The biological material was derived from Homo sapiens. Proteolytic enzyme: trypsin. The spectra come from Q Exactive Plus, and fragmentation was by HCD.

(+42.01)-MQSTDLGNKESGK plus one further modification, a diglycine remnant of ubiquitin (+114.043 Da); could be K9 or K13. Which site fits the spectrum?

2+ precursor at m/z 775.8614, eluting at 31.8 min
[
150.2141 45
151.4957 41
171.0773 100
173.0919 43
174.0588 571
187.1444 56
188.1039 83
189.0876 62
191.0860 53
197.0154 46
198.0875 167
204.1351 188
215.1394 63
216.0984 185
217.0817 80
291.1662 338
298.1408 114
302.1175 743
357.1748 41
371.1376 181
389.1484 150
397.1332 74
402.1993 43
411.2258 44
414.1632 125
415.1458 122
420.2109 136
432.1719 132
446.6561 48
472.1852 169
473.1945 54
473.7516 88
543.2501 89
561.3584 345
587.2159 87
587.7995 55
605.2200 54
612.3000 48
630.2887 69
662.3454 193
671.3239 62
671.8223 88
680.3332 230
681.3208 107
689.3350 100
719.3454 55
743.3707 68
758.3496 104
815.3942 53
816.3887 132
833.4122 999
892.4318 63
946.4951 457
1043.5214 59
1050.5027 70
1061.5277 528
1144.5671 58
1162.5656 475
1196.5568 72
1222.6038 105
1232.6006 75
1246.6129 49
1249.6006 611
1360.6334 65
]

The answer is K9, corresponding to (+42.01)-MQSTDLGNK(+114.04)ESGK. The signal assigned to y2 at 204.1351, y3 at 291.1662 and y4 at 420.2109 is compatible with K9 and not with K13.

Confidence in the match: confident
Marked peaks: int. ST-H2O 171.08 | b1 174.06 | int. QS-CO 188.10 | int. ST 189.09 | int. QS-H2O 198.09 | y2 204.14 | int. QS 216.10 | int. TD 217.08 | y3 291.17 | b2 302.12 | b3-H2O 371.14 | b3 389.15 | y4-H2O 402.20 | y4 420.21 | int. QSTD 432.17 | b4-H2O 472.19 | y8++ 473.75 | int. GNK(+114.04)E 543.25 | b5-H2O 587.22 | b5 605.22 | y5 662.35 | y12-H2O++ 680.33 | y12++ 689.34 | y7-H2O 815.39 | y7-NH3 816.39 | y7 833.41 | y8 946.50 | y9-H2O 1043.52 | y9 1061.53 | y10-H2O 1144.57 | y10 1162.57 | y11 1249.60 | y12-NH3 1360.63